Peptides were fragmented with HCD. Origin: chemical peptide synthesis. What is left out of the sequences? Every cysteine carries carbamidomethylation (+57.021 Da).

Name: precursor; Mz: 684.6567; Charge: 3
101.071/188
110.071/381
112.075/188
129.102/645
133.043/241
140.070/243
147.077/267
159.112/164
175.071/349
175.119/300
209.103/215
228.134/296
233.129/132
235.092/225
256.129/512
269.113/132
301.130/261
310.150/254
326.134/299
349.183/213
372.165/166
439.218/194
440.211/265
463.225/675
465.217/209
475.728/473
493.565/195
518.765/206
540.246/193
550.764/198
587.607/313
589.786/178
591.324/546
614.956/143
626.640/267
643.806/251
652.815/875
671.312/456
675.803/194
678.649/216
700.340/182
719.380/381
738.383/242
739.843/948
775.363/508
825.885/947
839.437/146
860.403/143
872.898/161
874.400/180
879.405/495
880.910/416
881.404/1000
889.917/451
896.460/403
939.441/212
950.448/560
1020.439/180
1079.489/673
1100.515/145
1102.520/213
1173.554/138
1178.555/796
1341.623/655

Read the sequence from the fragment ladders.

With m/z 684.6567 and charge 3+, the precursor has a neutral mass of 2050.948 Da.

y series, C-terminal residue first, counted from water plus a proton (19.018):
y1 175.119: +156.101 = R
y3 349.183: +174.064 = maybe S + S
y4 463.225: +114.042 = N
y5 591.324: +128.099 = K
y6 719.380: +128.056 = Q
y7 879.405: +160.025 = C(+57.02)
y8 950.448: +71.043 = A
y9 1079.489: +129.041 = E
y10 1178.555: +99.066 = V
y11 1341.623: +163.068 = Y
How far from the last y ion to MH+? 710.33 = a gap that this step does not resolve

b series, read from the N-terminus, beginning at a proton (1.007):
b2 175.071: +174.064 = maybe S + S
b? 874.400: +699.329 = a gap that this step does not resolve
b? 1102.520: +228.120 = perhaps D + L/I, or E + V (order unknown)
b? 1173.554: +71.034 = A

Given the precursor mass, the b ion at 175.071 and the y ion at 1341.623 break bonds that are 536.27 apart: a gap that this step does not resolve

The steps fix [174.064 Da][536.27 Da]YVEACQKN[174.064 Da]R, where a mass stands for residues that they leave open.

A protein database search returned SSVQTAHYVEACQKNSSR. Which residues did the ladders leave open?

174.064 Da is SS, whose residues add up to 174.064.
536.27 Da is VQTAH, whose residues add up to 536.271.
174.064 Da is SS, whose residues add up to 174.064.
Peptide mass: 2050.949 Da (calculated).

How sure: 0.99
Fragment ions:
- imm Q, 101.071
- imm H, 110.071
- imm C(cam), 133.043
- a2, 147.077
- b2, 175.071
- y1, 175.119
- internal-AH, 209.103
- internal-VQ, 228.134
- b3-H2O, 256.129
- internal-HY, 301.130
- internal-TAH, 310.150
- y3, 349.183
- internal-AHY, 372.165
- y7^2, 440.211
- y4, 463.225
- y8^2, 475.728
- y9^2, 540.246
- y10^2, 589.786
- y5, 591.324
- y16^3, 626.640
- y11^2, 671.312
- precursor-H2O^3, 678.649
- y6, 719.380
- y12^2, 739.843
- y13^2, 775.363
- y14^2, 825.885
- b8, 874.400
- y7, 879.405
- y15-H2O^2, 880.910
- y15-NH3^2, 881.404
- y15^2, 889.917
- y8, 950.448
- y9, 1079.489
- b10, 1102.520
- b11, 1173.554
- y10, 1178.555
- y11, 1341.623